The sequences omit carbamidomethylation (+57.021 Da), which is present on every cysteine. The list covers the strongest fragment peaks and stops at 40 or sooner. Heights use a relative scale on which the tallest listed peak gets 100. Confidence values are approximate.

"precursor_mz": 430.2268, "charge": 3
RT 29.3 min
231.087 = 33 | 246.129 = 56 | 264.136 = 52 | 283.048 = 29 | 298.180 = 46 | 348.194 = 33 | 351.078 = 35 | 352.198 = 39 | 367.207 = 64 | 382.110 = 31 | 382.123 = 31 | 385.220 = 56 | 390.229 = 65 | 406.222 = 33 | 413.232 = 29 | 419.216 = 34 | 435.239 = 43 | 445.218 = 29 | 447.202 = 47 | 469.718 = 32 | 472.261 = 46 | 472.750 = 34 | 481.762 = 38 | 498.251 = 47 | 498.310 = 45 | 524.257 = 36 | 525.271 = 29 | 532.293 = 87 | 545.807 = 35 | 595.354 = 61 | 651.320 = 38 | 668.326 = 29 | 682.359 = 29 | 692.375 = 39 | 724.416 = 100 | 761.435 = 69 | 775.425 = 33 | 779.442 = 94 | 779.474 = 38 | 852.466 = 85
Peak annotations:
385.22 → y3 +HTK
498.31 → y4 +L
595.35 → y5 +P
298.18 → y5^2+
779.44 → y7 +PS
390.23 → y7^2+
367.21 → y3-H2O
761.44 → y7-H2O
352.20 → internal LHT
435.24 → internal SPLH
Top candidate: AFQYPSPLHTK (0.90)
Modified residues: none
Precursor mass error: -2.0 ppm
Intensity explained: 32%
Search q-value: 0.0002
Taxon: Caulobacter vibrioides

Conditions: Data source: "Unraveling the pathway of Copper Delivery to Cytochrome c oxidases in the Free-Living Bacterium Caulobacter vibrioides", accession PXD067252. The material is from Caulobacter vibrioides NA1000. Conditions of this sample: strain: NA1000; material: whole cells. The peptides result from digestion with trypsin. Mass spectrometer used: timsTOF Pro.